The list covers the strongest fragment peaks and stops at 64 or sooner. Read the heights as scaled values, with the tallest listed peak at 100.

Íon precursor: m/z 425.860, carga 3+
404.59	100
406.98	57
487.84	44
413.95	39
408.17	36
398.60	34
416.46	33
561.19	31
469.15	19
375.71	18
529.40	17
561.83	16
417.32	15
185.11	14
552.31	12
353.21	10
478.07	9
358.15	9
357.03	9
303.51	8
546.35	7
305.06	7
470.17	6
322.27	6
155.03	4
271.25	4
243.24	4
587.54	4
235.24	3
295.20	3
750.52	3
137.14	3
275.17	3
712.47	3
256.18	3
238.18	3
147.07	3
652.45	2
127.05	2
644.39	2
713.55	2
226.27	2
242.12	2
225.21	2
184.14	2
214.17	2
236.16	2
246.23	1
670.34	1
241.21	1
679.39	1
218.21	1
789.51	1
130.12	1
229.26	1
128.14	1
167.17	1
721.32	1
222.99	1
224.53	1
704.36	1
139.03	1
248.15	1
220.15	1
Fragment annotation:
185.11,y1+ +R[+10.0083]
322.27,y2+ +H
469.15,y3+ +F
235.24,y3++
750.52,y6+ +GSH
375.71,y6++
487.84,y8++ +SH
561.19,y9++ +M[+15.9949]
406.98,y10+++ +P
155.03,b2+ +GP
404.59,b8++
478.07,b9++ +F
546.35,b10++ +H
305.06,y2-NH3+
552.31,y9-H2O++
137.14,b2-H2O+
470.17,y3+ 13C
Likeliest peptide: GPM[+15.9949]SHGSHFHR[+10.0083]
Probability: 99%
Runners-up: none found
Formula: C47[13C]6H76N16[15N]4O15S; Explained intensity: 54%; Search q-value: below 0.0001; Protein match: Large ribosomal subunit protein uL3 (rplC, A6QJ92); Neutral mass: 1274.558 Da; Order not shown by the fragments: S4-H5, G6-H8

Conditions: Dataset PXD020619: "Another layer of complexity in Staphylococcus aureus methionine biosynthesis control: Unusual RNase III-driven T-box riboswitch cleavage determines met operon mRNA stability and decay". Sample from Staphylococcus aureus subsp. aureus str. Newman. Peptides were produced with trypsin as the protease. Fragment tolerance: 0.5 m/z.